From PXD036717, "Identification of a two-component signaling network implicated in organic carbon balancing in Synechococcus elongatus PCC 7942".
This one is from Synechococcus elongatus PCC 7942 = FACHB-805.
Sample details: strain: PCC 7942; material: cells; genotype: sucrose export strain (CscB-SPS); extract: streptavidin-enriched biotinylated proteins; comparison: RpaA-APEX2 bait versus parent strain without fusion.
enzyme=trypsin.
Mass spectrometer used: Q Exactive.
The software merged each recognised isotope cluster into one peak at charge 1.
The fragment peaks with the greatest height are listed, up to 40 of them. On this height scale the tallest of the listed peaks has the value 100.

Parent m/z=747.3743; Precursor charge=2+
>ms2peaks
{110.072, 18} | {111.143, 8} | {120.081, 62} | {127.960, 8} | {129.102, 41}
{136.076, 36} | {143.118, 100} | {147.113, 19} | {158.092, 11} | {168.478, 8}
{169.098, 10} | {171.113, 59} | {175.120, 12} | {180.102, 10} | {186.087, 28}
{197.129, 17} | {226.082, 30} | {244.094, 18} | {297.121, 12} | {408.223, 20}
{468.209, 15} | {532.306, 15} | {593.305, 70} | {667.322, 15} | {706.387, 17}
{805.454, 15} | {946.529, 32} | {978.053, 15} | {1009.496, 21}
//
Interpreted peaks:
147.113,y1 +K
408.223,y3 +NF
593.305,y5 +GQ
706.387,y6 +L
805.454,y7 +V
171.113,b2 +GL
129.102,y1-18
468.209,b5-17
143.118,a2
158.092,int(NA-28)
186.087,int(NA)
226.082,int(EN-18)
244.094,int(EN)
120.081,Imm-F
Call: GLENAGM[+15.9949]VLGQNFK (prob. 99%)
Mods: oxidation on M7; Calculated monoisotopic mass: 1492.7344 Da; Precursor mass error: -0.2 ppm; Bonds covered: 6 of 13; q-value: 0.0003; Source protein: SynR (synR, Q31KD0); Location: 219-232; Taxon: Synechococcus elongatus